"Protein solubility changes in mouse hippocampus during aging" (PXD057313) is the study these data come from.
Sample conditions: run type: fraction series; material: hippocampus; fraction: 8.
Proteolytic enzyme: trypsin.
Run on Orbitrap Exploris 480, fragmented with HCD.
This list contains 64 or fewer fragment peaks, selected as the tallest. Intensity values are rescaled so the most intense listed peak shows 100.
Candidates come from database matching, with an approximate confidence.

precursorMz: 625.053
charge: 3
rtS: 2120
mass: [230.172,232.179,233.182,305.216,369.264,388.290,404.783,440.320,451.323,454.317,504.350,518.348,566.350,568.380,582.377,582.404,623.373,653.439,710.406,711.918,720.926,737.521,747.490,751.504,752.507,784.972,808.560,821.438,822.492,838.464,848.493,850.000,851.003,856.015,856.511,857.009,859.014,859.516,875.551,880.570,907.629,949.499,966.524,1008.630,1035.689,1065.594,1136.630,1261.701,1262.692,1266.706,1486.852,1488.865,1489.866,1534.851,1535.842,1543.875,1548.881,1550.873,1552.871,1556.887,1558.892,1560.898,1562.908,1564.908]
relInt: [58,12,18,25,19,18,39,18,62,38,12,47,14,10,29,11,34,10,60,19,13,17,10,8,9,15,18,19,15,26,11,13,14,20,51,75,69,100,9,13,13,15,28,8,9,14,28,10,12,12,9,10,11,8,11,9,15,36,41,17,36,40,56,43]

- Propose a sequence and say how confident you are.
  1. [TMTpro]-K[TMTpro]AVQQSGDK[TMTpro] | 0.99

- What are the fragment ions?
  m/z 305.22: intact tag
m/z 369.26: b1++
m/z 404.78: b2++
m/z 451.32: y1
m/z 454.32: b3++
m/z 518.35: b4++
m/z 566.35: y2
m/z 582.38: b5++
m/z 623.37: y3
m/z 710.41: y4
m/z 711.92: b8++
m/z 737.52: b1
m/z 808.56: b2
m/z 821.44: y5-NH3
m/z 838.46: y5
m/z 907.63: b3
m/z 949.50: y6-NH3
m/z 966.52: y6
m/z 1035.69: b4
m/z 1065.59: y7
m/z 1136.63: y8